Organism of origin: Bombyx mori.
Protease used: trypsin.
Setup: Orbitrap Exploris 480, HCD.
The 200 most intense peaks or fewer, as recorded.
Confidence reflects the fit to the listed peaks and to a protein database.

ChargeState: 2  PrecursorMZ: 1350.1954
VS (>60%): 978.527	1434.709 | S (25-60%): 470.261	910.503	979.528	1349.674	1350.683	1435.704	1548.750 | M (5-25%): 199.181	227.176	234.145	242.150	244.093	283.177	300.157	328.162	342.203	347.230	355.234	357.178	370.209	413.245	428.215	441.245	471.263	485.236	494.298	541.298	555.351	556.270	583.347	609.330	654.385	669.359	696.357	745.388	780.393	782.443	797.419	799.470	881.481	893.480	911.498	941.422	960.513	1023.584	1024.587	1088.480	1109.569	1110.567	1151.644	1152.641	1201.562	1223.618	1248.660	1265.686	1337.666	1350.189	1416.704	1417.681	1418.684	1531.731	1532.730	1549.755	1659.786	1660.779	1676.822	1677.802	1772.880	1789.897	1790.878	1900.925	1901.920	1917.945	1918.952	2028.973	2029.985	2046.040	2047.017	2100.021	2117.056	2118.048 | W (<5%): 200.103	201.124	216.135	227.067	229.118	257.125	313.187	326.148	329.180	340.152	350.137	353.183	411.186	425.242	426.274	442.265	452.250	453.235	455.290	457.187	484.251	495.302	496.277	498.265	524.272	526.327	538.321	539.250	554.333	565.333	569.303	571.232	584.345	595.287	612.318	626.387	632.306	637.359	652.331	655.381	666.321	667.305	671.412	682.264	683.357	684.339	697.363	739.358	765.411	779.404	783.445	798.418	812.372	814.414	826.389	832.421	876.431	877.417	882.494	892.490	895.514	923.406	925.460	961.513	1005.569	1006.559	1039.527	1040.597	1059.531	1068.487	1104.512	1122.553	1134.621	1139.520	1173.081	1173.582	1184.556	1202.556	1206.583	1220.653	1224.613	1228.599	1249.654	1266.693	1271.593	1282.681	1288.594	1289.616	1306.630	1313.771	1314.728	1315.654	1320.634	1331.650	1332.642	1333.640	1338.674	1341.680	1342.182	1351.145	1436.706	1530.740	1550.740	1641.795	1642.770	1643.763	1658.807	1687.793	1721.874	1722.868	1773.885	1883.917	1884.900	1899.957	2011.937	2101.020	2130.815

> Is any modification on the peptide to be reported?
Yes. Present: carbamidomethylation on K17.

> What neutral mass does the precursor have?
2698.376 Da [(m/z − 1.00728) × 2].

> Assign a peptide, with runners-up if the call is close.
ILQDIAQQLQNPNNMPK[Carbamidomethyl]SDFLSK
Conf.: highly likely
Other possibilities: none close

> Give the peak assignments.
{"199.18": "a(2)", "200.10": "int(AQ)", "201.12": "int(LS)", "216.14": "y(2)-H2O", "227.18": "b(2)", "229.12": "int(DI)", "234.15": "y(2)", "242.15": "int(LQ)", "244.09": "int(QD)", "257.13": "int(QQ)", "283.18": "int(PK[Carbamidomethyl])", "300.16": "int(DIA)", "313.19": "int(IAQ)", "326.15": "int(NPN)", "328.16": "int(AQQ)", "347.23": "y(3)", "350.14": "int(SDF)", "355.23": "b(3)", "357.18": "int(LQD)", "370.21": "int(QQL)", "428.22": "int(QDIA)", "441.25": "int(IAQQ)", "442.27": "a(4)", "452.25": "b(4)-H2O", "453.24": "b(4)-NH3", "457.19": "int(PNNM)", "470.26": "b(4)", "471.26": "b(4) isotope", "484.25": "int(QLQN)", "485.24": "int(PK[Carbamidomethyl]SD)", "494.30": "y(4)", "495.30": "y(4) isotope", "498.27": "int(QQLQ)", "555.35": "a(5)", "565.33": "b(5)-H2O", "583.35": "b(5)", "584.35": "b(5) isotope", "609.33": "y(5)", "626.39": "a(6)", "632.31": "int(PK[Carbamidomethyl]SDF)", "637.36": "b(6)-NH3", "654.39": "b(6)", "696.36": "y(6)", "697.36": "y(6) isotope", "739.36": "int(PNNMPK[Carbamidomethyl])", "745.39": "int(PK[Carbamidomethyl]SDFL)", "765.41": "b(7)-NH3", "782.44": "b(7)", "783.45": "b(7) isotope", "881.48": "y(7)", "892.49": "b(8)-H2O", "893.48": "b(8)-NH3", "910.50": "b(8)", "960.51": "y(8)-H2O", "961.51": "y(8)-H2O isotope", "978.53": "y(8)", "979.53": "y(8) isotope", "1005.57": "b(9)-H2O", "1006.56": "b(9)-NH3", "1023.58": "b(9)", "1024.59": "b(9) isotope", "1109.57": "y(9)", "1110.57": "y(9) isotope", "1134.62": "b(10)-NH3", "1151.64": "b(10)", "1152.64": "b(10) isotope", "1173.08": "y(20)++", "1173.58": "y(20)++ isotope", "1206.58": "y(10)-NH3", "1223.62": "y(10)", "1224.61": "y(10) isotope", "1228.60": "y(21)-NH3++", "1248.66": "b(11)-NH3", "1249.65": "b(11)-NH3 isotope", "1265.69": "b(11)", "1266.69": "b(11) isotope", "1320.63": "y(11)-NH3", "1337.67": "y(11)", "1338.67": "y(11) isotope", "1341.68": "p-NH3++", "1342.18": "p-NH3++ isotope", "1416.70": "y(12)-H2O", "1417.68": "y(12)-NH3", "1418.68": "y(12)-NH3 isotope", "1434.71": "y(12)", "1435.70": "y(12) isotope", "1436.71": "y(12) 2nd isotope", "1530.74": "y(13)-H2O", "1531.73": "y(13)-NH3", "1532.73": "y(13)-NH3 isotope", "1548.75": "y(13)", "1549.76": "y(13) isotope", "1658.81": "y(14)-H2O", "1659.79": "y(14)-NH3", "1660.78": "y(14)-NH3 isotope", "1676.82": "y(14)", "1721.87": "b(15)", "1722.87": "b(15) isotope", "1772.88": "y(15)-NH3", "1773.89": "y(15)-NH3 isotope", "1789.90": "y(15)", "1899.96": "y(16)-H2O", "1900.93": "y(16)-NH3", "1901.92": "y(16)-NH3 isotope", "1917.95": "y(16)", "1918.95": "y(16) isotope", "2028.97": "y(17)-NH3", "2029.99": "y(17)-NH3 isotope", "2100.02": "y(18)-NH3", "2101.02": "y(18)-NH3 isotope", "2117.06": "y(18)", "2118.05": "y(18) isotope"}

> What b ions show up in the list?
b2, b3, b4, b5, b6, b7, b8, b9, b10, b11 and b15.